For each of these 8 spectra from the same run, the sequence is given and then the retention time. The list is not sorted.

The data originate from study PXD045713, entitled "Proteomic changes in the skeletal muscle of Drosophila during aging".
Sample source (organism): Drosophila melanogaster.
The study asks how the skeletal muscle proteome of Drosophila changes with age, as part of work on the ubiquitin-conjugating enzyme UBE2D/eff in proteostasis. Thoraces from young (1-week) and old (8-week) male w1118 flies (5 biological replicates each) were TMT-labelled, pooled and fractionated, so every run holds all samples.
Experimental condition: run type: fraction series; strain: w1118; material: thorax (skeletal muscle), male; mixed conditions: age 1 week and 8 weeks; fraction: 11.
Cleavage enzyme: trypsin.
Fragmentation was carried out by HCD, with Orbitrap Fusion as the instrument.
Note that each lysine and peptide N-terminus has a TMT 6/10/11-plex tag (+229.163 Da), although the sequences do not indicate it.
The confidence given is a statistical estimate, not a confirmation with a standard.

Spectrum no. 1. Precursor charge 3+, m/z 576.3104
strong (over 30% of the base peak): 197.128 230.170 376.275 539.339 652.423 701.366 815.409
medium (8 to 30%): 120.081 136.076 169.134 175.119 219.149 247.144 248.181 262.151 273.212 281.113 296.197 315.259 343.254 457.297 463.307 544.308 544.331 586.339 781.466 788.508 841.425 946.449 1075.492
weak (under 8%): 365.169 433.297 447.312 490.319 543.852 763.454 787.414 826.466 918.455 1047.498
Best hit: LNEDNMELYK (0.99)
Fragment ions:
- 376.28: y1
- 539.34: y2
- 652.42: y3
- 781.47: y4
- 343.25: b1
- 457.30: b2
- 586.34: b3
- 701.37: b4
- 815.41: b5
- 946.45: b6
- 1075.49: b7
- 763.45: y4-H2O
- 315.26: a1
- 787.41: a5
- 918.46: a6
- 1047.50: a7
- 136.08: immonium Y
- 230.17: intact tag
RT (min): 64.5

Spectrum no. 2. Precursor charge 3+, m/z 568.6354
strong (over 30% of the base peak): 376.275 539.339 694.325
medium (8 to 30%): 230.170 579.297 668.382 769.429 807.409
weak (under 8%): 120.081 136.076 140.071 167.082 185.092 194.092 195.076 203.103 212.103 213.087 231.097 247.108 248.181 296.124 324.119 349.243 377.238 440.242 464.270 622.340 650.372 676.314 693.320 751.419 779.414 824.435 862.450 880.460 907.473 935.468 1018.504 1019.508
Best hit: FSDDLQTEYK (0.99)
Fragment ions:
- 376.28: y1
- 539.34: y2
- 668.38: y3
- 769.43: y4
- 377.24: b1
- 464.27: b2
- 579.30: b3
- 694.33: b4
- 807.41: b5
- 935.47: b6
- 650.37: y3-H2O
- 751.42: y4-H2O
- 880.46: y5-NH3
- 440.24: y5-H2O++
- 676.31: b4-H2O
- 1018.50: b7-H2O
- 349.24: a1
- 779.41: a5
- 907.47: a6
- 203.10: int TE-CO
- 213.09: int TE-H2O
- 231.10: int TE
- 120.08: immonium F
- 136.08: immonium Y
- 230.17: intact tag
- 1019.51: b7-H2O M+1
RT (min): 57.5

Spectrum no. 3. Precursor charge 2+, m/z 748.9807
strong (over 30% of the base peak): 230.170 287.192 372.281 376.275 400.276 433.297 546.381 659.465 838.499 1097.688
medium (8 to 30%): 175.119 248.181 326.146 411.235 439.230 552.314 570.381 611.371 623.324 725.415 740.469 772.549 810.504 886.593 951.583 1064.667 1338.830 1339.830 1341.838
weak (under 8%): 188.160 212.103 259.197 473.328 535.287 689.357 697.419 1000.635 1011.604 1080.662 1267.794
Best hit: GIPNNLILGK (0.99)
Fragment ions:
- 376.28: y1
- 433.30: y2
- 546.38: y3
- 659.47: y4
- 772.55: y5
- 886.59: y6
- 1000.64: y7
- 1097.69: y8
- 287.19: b1
- 400.28: b2
- 611.37: b4
- 725.42: b5
- 838.50: b6
- 951.58: b7
- 1064.67: b8
- 1080.66: y8-NH3
- 259.20: a1
- 372.28: a2
- 697.42: a5
- 810.50: a6
- 740.47: precursor-NH3++
- 212.10: int PN
- 326.15: int PNN
- 439.23: int IPNN
- 552.31: int PNNLI
- 230.17: intact tag
RT (min): 82.6

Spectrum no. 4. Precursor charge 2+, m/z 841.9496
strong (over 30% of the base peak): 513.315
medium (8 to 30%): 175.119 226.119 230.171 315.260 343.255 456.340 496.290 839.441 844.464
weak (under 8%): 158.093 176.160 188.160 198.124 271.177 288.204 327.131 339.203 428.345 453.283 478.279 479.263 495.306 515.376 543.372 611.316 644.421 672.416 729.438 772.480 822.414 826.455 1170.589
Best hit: LLSEGDPNDPQLR (0.99)
Fragment ions:
- 175.12: y1
- 288.20: y2
- 513.32: y4
- 839.44: y7
- 343.26: b1
- 456.34: b2
- 543.37: b3
- 672.42: b4
- 729.44: b5
- 844.46: b6
- 1170.59: b9
- 158.09: y1-NH3
- 271.18: y2-NH3
- 495.31: y4-H2O
- 496.29: y4-NH3
- 611.32: y5-NH3
- 822.41: y7-NH3
- 826.46: b6-H2O
- 315.26: a1
- 428.35: a2
- 515.38: a3
- 644.42: a4
- 198.12: int PQ-CO
- 226.12: int PQ
- 327.13: int DPN
- 339.20: int PQL
- 230.17: intact tag
RT (min): 51.9

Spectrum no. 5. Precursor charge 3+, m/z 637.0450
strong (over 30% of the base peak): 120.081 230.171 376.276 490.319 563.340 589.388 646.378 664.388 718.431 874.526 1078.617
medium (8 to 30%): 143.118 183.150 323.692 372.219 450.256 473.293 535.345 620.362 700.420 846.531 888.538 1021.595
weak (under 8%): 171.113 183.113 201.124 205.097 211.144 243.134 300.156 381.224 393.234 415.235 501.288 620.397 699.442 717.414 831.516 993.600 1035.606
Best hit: YGITPIFGIEVNK (0.99)
Fragment ions:
- 376.28: y1
- 490.32: y2
- 589.39: y3
- 718.43: y4
- 831.52: y5
- 888.54: y6
- 1035.61: y7
- 393.23: b1
- 450.26: b2
- 563.34: b3
- 664.39: b4
- 874.53: b6
- 1021.60: b7
- 1078.62: b8
- 473.29: y2-NH3
- 700.42: y4-H2O
- 646.38: b4-H2O
- 535.35: a3
- 846.53: a6
- 993.60: a7
- 143.12: int GI-CO
- 171.11: int GI
- 183.15: int PI-CO
- 205.10: int FG
- 211.14: int PI
- 243.13: int IE
- 300.16: int GIE
- 415.24: int PIFG
- 120.08: immonium F
- 230.17: intact tag
RT (min): 117.1

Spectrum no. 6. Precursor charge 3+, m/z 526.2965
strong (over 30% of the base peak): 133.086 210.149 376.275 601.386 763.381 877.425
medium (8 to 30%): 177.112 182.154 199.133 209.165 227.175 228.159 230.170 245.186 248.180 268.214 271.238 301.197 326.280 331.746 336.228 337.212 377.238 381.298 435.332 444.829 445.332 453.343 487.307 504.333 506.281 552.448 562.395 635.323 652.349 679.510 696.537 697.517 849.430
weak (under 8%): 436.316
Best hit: FEEQNVPQK (0.99)
Fragment ions:
- 376.28: y1
- 504.33: y2
- 601.39: y3
- 301.20: y3++
- 377.24: b1
- 506.28: b2
- 635.32: b3
- 763.38: b4
- 877.43: b5
- 487.31: y2-NH3
- 849.43: a5
- 230.17: intact tag
RT (min): 147.5

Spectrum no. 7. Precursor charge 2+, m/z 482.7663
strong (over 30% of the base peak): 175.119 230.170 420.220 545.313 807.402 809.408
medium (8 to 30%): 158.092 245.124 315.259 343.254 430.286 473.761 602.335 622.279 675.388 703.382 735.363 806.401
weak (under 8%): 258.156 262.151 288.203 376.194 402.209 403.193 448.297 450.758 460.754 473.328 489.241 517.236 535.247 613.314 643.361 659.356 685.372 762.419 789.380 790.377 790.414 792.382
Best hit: LSDGTSR (0.99)
Fragment ions:
- 175.12: y1
- 262.15: y2
- 420.22: y4
- 535.25: y5
- 622.28: y6
- 343.25: b1
- 430.29: b2
- 545.31: b3
- 602.34: b4
- 703.38: b5
- 790.41: b6
- 158.09: y1-NH3
- 245.12: y2-NH3
- 402.21: y4-H2O
- 403.19: y4-NH3
- 517.24: y5-H2O
- 685.37: b5-H2O
- 315.26: a1
- 675.39: a5
- 762.42: a6
- 473.76: precursor-H2O++
- 230.17: intact tag
RT (min): 28.7

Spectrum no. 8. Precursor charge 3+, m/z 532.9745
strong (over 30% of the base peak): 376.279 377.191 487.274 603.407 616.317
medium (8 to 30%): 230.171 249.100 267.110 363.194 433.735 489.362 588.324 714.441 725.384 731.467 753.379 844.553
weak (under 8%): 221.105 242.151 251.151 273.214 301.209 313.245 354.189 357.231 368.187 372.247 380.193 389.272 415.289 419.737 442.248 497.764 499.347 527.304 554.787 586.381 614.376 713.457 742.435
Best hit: AADEHLQNLK (0.99)
Fragment ions:
- 376.28: y1
- 489.36: y2
- 603.41: y3
- 731.47: y4
- 844.55: y5
- 301.21: b1
- 372.25: b2
- 487.27: b3
- 616.32: b4
- 753.38: b5
- 377.19: b5++
- 433.74: b6++
- 497.76: b7++
- 554.79: b8++
- 586.38: y3-NH3
- 713.46: y4-H2O
- 714.44: y4-NH3
- 368.19: b5-H2O++
- 273.21: a1
- 588.32: a4
- 725.38: a5
- 527.30: precursor-NH3+++
- 242.15: int LQ
- 249.10: int EH-H2O
- 251.15: int HL
- 267.11: int EH
- 380.19: int EHL
- 230.17: intact tag
RT (min): 34.3